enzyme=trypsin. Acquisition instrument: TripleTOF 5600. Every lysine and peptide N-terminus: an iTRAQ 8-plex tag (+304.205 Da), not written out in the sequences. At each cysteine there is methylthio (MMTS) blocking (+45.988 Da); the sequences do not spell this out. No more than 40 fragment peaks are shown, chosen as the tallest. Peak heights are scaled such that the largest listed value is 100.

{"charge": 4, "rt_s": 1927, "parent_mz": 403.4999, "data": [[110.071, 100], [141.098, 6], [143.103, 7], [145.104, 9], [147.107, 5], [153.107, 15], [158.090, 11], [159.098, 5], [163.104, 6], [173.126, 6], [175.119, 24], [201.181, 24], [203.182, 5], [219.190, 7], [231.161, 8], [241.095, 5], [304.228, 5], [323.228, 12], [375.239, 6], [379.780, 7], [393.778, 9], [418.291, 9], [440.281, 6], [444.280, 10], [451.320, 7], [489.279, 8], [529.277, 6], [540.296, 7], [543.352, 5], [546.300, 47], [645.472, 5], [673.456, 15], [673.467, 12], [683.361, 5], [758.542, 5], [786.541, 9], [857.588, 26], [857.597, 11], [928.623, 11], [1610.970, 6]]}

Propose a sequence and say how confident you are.
RVLIAAHGNSLR
Reliability: 0.99
Competing matches: none in contention

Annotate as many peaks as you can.
110.071 H immonium, 158.090 y1-NH3, 175.119 y1, 231.161 b1++, 375.239 y3, 393.778 b4++, 489.279 y4, 529.277 y5-NH3, 543.352 b2-NH3, 546.300 y5, 645.472 a3, 673.467 b3, 683.361 y6, 786.541 b4, 857.588 b5, 928.623 b6, 1610.970 p

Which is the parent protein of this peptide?
Phosphoglycerate mutase 2 (PGAM2, P15259), residues 180 to 191; it is shared, with other genes numbering 1.